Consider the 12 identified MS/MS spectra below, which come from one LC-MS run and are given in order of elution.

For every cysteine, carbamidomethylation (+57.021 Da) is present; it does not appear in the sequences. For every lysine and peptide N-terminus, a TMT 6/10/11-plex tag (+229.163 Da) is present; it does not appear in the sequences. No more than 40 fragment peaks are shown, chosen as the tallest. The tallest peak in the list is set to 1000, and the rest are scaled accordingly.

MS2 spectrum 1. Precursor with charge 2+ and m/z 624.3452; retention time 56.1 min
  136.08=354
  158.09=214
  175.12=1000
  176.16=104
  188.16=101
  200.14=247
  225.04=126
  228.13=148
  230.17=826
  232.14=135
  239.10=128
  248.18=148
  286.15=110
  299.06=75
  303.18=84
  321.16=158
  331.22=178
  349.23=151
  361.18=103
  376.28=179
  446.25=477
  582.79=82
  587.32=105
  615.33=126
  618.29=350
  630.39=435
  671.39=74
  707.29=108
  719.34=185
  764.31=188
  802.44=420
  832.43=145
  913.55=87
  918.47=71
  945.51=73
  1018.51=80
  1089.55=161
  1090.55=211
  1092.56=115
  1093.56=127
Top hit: TDGDTLLQR
Reliability: high, 99%
Peak annotations:
| m/z | ion |
|---|---|
| 175.12 | y1 |
| 230.17 | cleaved tag |
| 446.25 | b2 |
| 630.39 | y5 |
| 802.44 | y7 |
| 618.29 | b4 |
| 158.09 | y1-NH3 |
| 719.34 | b5 |
| 331.22 | b1 |
| 832.43 | b6 |
| 615.33 | prec-H2O^2 |
| 286.15 | y2-NH3 |
| 303.18 | y2 |
| 945.51 | b7 |

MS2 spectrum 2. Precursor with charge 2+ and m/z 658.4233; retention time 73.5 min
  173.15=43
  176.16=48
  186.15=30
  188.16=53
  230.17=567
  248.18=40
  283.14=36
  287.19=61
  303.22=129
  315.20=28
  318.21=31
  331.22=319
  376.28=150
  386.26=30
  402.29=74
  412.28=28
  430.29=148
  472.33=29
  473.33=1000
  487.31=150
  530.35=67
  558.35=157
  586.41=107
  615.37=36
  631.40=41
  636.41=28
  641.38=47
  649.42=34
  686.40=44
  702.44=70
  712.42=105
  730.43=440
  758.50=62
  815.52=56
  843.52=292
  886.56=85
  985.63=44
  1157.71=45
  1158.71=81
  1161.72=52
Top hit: TVGATALPK
Reliability: high, 99%
Peak annotations:
| m/z | ion |
|---|---|
| 473.33 | y2 |
| 230.17 | cleaved tag |
| 730.43 | b6 |
| 331.22 | b1 |
| 843.52 | b7 |
| 558.35 | b4 |
| 487.31 | b3 |
| 376.28 | y1 |
| 430.29 | b2 |
| 303.22 | a1 |
| 586.41 | y3 |
| 712.42 | b6-H2O |
| 886.56 | y7 |
| 402.29 | a2 |
| 702.44 | a6 |
| 530.35 | a4 |
| 758.50 | y5 |
| 815.52 | a7 |
| 641.38 | b5-H2O |
| 985.63 | y8 |
| 649.42 | prec-H2O^2 |
| 412.28 | b2-H2O |

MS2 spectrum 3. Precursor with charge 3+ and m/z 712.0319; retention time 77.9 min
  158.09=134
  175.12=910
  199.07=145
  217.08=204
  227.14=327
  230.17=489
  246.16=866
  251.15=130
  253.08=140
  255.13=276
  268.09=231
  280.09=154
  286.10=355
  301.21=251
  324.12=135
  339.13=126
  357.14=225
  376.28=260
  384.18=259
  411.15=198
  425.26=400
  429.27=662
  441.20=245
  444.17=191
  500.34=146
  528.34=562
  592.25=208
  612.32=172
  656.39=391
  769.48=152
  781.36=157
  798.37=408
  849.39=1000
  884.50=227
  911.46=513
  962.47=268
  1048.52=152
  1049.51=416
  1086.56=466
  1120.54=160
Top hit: AQVQLDSDHLEEDIHR
Reliability: high, 99%
Peak annotations:
| m/z | ion |
|---|---|
| 175.12 | y1 |
| 429.27 | b2 |
| 528.34 | b3 |
| 911.46 | y7 |
| 230.17 | cleaved tag |
| 1086.56 | b8 |
| 798.37 | y6 |
| 425.26 | y3 |
| 656.39 | b4 |
| 301.21 | b1 |
| 884.50 | b6 |
| 612.32 | b9^2 |
| 769.48 | b5 |
| 1048.52 | y8 |
| 500.34 | a3 |
| 158.09 | y1-NH3 |
| 251.15 | internal HL |

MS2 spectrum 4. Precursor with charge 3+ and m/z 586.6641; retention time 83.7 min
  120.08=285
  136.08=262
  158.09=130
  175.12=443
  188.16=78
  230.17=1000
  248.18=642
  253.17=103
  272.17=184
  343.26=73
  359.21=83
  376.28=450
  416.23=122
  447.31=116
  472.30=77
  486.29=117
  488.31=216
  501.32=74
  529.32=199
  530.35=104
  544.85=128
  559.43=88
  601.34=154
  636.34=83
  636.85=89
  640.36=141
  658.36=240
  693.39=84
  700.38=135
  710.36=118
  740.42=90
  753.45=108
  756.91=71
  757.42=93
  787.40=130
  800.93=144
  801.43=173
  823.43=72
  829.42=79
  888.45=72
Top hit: EGLEETLRNLQAR
Reliability: high, 99%
Peak annotations:
| m/z | ion |
|---|---|
| 230.17 | cleaved tag |
| 175.12 | y1 |
| 658.36 | b4 |
| 529.32 | b3 |
| 601.34 | y5 |
| 700.38 | y12^2 |
| 158.09 | y1-NH3 |
| 787.40 | b5 |
| 416.23 | b2 |
| 486.29 | y8^2 |
| 757.42 | b11^2 iso1 |
| 740.42 | y6-NH3 |
| 636.85 | b9^2 iso1 |
| 636.34 | b9^2 |
| 359.21 | b1 |
| 501.32 | a3 |
| 888.45 | b6 |
| 756.91 | b11^2 |

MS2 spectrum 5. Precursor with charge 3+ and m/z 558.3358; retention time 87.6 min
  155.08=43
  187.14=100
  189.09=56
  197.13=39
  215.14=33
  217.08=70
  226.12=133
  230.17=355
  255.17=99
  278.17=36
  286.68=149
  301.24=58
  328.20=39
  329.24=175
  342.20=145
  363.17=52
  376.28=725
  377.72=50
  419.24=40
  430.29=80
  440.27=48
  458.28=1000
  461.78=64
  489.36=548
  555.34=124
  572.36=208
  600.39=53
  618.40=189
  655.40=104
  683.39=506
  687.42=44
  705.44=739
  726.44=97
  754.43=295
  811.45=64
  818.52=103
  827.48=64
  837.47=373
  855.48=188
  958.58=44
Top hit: VEPQATISEIK
Reliability: high, 99%
Peak annotations:
| m/z | ion |
|---|---|
| 458.28 | b2 |
| 705.44 | y4 |
| 376.28 | y1 |
| 489.36 | y2 |
| 683.39 | b4 |
| 837.47 | b6-H2O |
| 230.17 | cleaved tag |
| 754.43 | b5 |
| 618.40 | y3 |
| 855.48 | b6 |
| 329.24 | b1 |
| 226.12 | internal PQ |
| 555.34 | b3 |
| 655.40 | a4 |
| 818.52 | y5 |
| 187.14 | internal TI-CO |
| 726.44 | a5 |
| 430.29 | a2 |
| 217.08 | internal SE |
| 827.48 | a6 |
| 301.24 | a1 |
| 189.09 | internal SE-CO |
| 600.39 | y3-H2O |
| 440.27 | b2-H2O |
| 687.42 | y4-H2O |
| 197.13 | internal TI-H2O |
| 215.14 | internal TI |

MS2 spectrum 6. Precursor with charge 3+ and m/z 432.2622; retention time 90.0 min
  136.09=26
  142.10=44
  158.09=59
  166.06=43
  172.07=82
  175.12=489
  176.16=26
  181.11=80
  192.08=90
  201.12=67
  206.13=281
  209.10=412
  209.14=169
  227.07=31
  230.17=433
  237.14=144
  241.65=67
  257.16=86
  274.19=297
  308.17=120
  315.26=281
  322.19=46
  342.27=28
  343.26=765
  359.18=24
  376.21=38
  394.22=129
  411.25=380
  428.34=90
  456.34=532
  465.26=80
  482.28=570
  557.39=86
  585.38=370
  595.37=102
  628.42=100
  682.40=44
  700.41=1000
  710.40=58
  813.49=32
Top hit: LELDLHGLR
Reliability: fairly high, 95%
Other candidates: LLEDLHGLR - very low, 5%
The peaks leave doubt about the order of one residue pair.
Peak annotations (first sequence):
| m/z | ion |
|---|---|
| 700.41 | b4 |
| 343.26 | b1 |
| 482.28 | y4 |
| 175.12 | y1 |
| 230.17 | cleaved tag |
| 585.38 | b3 |
| 315.26 | a1 |
| 308.17 | internal LHG |
| 595.37 | y5 |
| 557.39 | a3 |
| 465.26 | y4-NH3 |
| 241.65 | y4^2 |
| 158.09 | y1-NH3 |
| 710.40 | y6 |
| 682.40 | b4-H2O |
| 813.49 | b5 |

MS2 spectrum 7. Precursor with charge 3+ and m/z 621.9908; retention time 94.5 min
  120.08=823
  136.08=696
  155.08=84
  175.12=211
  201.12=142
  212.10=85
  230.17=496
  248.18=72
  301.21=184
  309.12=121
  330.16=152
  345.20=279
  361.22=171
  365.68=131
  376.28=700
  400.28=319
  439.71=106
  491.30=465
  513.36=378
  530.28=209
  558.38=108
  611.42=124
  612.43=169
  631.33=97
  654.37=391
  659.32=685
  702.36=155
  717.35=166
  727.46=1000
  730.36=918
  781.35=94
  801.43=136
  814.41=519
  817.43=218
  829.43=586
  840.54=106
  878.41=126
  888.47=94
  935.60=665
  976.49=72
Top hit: DGQEAVFAYYDK
Reliability: high, 99%
Peak annotations:
| m/z | ion |
|---|---|
| 730.36 | b5 |
| 120.08 | immonium F |
| 376.28 | y1 |
| 136.08 | immonium Y |
| 659.32 | b4 |
| 829.43 | b6 |
| 230.17 | cleaved tag |
| 491.30 | y2 |
| 654.37 | y3 |
| 345.20 | b1 |
| 817.43 | y4 |
| 530.28 | b3 |
| 702.36 | a5 |
| 801.43 | a6 |
| 631.33 | a4 |
| 888.47 | y5 |
| 976.49 | b7 |

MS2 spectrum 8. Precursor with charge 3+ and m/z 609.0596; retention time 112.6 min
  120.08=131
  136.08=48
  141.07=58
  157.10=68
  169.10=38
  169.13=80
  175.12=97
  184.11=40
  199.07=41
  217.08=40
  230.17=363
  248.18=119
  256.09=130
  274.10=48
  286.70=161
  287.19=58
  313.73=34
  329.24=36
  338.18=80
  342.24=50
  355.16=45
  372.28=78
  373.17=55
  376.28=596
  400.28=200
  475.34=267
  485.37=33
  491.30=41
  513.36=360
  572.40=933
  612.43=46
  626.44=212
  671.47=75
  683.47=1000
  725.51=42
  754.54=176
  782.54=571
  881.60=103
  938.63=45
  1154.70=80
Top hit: GILLGVVGTDVPVK
Reliability: high, 99%
Peak annotations:
| m/z | ion |
|---|---|
| 683.47 | b5 |
| 572.40 | y3 |
| 376.28 | y1 |
| 782.54 | b6 |
| 230.17 | cleaved tag |
| 513.36 | b3 |
| 475.34 | y2 |
| 626.44 | b4 |
| 400.28 | b2 |
| 754.54 | a6 |
| 286.70 | y3^2 |
| 256.09 | internal GTD-H2O |
| 881.60 | b7 |
| 1154.70 | b10 |
| 372.28 | a2 |
| 671.47 | y4 |
| 157.10 | internal GV |
| 287.19 | b1 |
| 373.17 | internal VGTD |
| 274.10 | internal GTD |
| 938.63 | b8 |
| 199.07 | internal TD-H2O |
| 217.08 | internal TD |
| 485.37 | a3 |

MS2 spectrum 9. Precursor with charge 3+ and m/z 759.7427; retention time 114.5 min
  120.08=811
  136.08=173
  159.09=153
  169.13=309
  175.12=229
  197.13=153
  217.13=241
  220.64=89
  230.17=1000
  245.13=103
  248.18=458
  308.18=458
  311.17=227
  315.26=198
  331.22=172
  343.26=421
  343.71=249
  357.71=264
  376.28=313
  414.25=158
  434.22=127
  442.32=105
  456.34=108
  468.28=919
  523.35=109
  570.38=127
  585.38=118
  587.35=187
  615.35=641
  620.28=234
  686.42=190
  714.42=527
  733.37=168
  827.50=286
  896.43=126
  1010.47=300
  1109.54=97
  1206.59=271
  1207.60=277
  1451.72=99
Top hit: THFVLPFPVNYIGECVR
Reliability: high, 99%
Peak annotations:
| m/z | ion |
|---|---|
| 230.17 | cleaved tag |
| 468.28 | b2 |
| 120.08 | immonium F |
| 615.35 | b3 |
| 714.42 | b4 |
| 308.18 | b3^2 |
| 169.13 | internal PV-CO |
| 1010.47 | y8 |
| 827.50 | b5 |
| 1207.60 | y10 iso1 |
| 1206.59 | y10 |
| 357.71 | b4^2 |
| 217.13 | internal PF-CO |
| 620.28 | y5 |
| 175.12 | y1 |
| 311.17 | internal PVN |
| 686.42 | a4 |
| 587.35 | a3 |
| 136.08 | immonium Y |
| 331.22 | b1 |
| 733.37 | y6 |
| 414.25 | b5^2 |
| 197.13 | internal PV |
| 434.22 | y3 |
| 896.43 | y7 |
| 245.13 | internal PF |
| 1109.54 | y9 |

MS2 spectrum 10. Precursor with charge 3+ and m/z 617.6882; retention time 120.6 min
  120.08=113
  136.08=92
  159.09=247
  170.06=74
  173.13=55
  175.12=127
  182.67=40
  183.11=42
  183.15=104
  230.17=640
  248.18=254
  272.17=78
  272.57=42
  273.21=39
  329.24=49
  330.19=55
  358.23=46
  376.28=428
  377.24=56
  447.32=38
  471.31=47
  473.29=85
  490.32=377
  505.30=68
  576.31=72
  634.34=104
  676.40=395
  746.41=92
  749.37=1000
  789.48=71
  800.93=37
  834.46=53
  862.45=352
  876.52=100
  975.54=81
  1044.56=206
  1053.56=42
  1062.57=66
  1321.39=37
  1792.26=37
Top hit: FQEDIISIWNK
Reliability: high, 99%
Peak annotations:
| m/z | ion |
|---|---|
| 749.37 | b4 |
| 230.17 | cleaved tag |
| 376.28 | y1 |
| 676.40 | y3 |
| 490.32 | y2 |
| 862.45 | b5 |
| 159.09 | immonium W |
| 1044.56 | b7-H2O |
| 120.08 | immonium F |
| 634.34 | b3 |
| 876.52 | y5 |
| 473.29 | y2-NH3 |
| 975.54 | b6 |
| 789.48 | y4 |
| 505.30 | b2 |
| 1062.57 | b7 |
| 377.24 | b1 |
| 330.19 | y3-NH3^2 |
| 834.46 | a5 |

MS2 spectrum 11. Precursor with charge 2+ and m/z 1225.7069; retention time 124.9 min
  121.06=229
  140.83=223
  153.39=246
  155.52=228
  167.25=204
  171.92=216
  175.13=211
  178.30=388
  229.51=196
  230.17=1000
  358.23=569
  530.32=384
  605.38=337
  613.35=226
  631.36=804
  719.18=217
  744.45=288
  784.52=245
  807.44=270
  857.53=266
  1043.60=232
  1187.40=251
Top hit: QATTIIADNIIFLSDQTK
Reliability: fairly high, 90%
Peak annotations:
| m/z | ion |
|---|---|
| 230.17 | cleaved tag |
| 631.36 | b4 |
| 358.23 | b1 |
| 530.32 | b3 |
| 605.38 | y3 |
| 744.45 | b5 |
| 807.44 | y5 |
| 857.53 | b6 |
| 1043.60 | b8 |
| 613.35 | b4-H2O |

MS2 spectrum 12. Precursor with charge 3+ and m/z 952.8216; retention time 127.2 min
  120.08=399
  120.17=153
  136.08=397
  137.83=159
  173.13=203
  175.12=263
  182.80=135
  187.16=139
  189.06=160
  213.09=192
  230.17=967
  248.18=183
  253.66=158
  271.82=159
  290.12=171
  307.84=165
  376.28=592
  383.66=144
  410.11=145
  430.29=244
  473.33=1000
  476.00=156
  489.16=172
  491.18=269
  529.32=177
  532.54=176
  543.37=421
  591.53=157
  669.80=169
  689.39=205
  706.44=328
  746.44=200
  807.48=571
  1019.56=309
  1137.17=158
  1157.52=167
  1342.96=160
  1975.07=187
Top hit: SLIYTPDYDSFSLDTYSWPK
Reliability: fairly high, 90%
Peak annotations:
| m/z | ion |
|---|---|
| 473.33 | y2 |
| 230.17 | cleaved tag |
| 376.28 | y1 |
| 807.48 | b5 |
| 543.37 | b3 |
| 120.08 | immonium F |
| 136.08 | immonium Y |
| 706.44 | b4 |
| 1019.56 | b7 |
| 491.18 | internal PDYD |
| 430.29 | b2 |
| 746.44 | y4 |
| 213.09 | internal PD |

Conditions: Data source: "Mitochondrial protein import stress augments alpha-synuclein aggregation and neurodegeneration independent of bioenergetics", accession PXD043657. Organism: Mus musculus. Recorded for this sample: material: spinal cord, Triton X-100 insoluble fraction; extract: 0.5% Triton X-100 insoluble fraction. Proteolysis was carried out with trypsin. Source instrument: Orbitrap Fusion Lumos.